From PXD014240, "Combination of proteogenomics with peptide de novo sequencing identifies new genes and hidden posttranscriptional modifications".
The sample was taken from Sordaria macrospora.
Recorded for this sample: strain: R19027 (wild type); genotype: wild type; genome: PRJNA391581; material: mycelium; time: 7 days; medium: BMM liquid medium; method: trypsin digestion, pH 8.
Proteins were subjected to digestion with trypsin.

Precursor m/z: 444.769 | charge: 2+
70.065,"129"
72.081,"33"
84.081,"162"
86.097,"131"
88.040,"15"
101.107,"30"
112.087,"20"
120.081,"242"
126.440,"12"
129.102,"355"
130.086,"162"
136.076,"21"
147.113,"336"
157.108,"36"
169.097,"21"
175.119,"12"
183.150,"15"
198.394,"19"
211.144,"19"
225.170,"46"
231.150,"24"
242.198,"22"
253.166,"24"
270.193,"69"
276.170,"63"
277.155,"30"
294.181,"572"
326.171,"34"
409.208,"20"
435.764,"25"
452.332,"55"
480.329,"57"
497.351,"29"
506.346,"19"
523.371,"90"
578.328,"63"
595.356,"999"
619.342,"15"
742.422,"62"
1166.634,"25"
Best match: RLPIDFK (confident)
Molecular formula: C42H69N11O10; Monoisotopic mass: 887.5229 Da; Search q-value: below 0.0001; Organism: Sordaria macrospora
Labelled peaks:
| m/z | ion |
|---|---|
| 595.36 | b5+ |
| 294.18 | y2+ |
| 129.10 | y1-H2O+ |
| 147.11 | y1+ |
| 120.08 | imm(F) |
| 130.09 | y1-NH3+ |
| 84.08 | imm(K-NH3) |
| 86.10 | imm(L/I) |
| 70.07 | imm(P) |
| 270.19 | b2+ |
| 276.17 | y2-H2O+ |
| 578.33 | b5-NH3+ |
| 742.42 | b6+ |
| 480.33 | b4+ |
| 452.33 | a4+ |
| 326.17 | int(PID) |
| 101.11 | imm(K) |
| 277.16 | y2-NH3+ |
| 435.76 | precursor-H2O++ |
| 253.17 | b2-NH3+ |
| 242.20 | a2+ |
| 112.09 | imm(R-NH3) |
| 409.21 | y3+ |
| 211.14 | int(LP) |
| 88.04 | imm(D) |
| 183.15 | int(LP-CO) |
| 619.34 | y5+ |